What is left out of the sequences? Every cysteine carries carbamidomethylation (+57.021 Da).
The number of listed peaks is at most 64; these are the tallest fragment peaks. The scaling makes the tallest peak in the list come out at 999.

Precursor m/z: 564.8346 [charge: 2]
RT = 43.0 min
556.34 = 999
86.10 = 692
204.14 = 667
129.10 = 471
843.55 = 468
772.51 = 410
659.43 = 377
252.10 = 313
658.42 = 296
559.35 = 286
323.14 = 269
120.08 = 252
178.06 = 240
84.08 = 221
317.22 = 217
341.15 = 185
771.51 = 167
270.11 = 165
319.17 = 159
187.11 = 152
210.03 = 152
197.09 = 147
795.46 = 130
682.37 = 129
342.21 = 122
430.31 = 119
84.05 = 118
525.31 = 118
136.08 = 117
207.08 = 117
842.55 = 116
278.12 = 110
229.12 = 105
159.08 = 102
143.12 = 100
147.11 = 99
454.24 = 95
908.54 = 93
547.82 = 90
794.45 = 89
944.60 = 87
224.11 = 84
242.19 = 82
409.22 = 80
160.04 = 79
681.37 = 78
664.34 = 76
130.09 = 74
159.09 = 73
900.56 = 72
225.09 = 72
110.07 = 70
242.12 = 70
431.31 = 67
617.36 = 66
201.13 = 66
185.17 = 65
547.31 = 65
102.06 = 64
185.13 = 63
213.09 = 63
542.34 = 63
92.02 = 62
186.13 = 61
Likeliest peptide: unknown

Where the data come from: Source species: Mus musculus. The protease here was trypsin. MS2 spectra: HCD, acquired on Orbitrap Eclipse.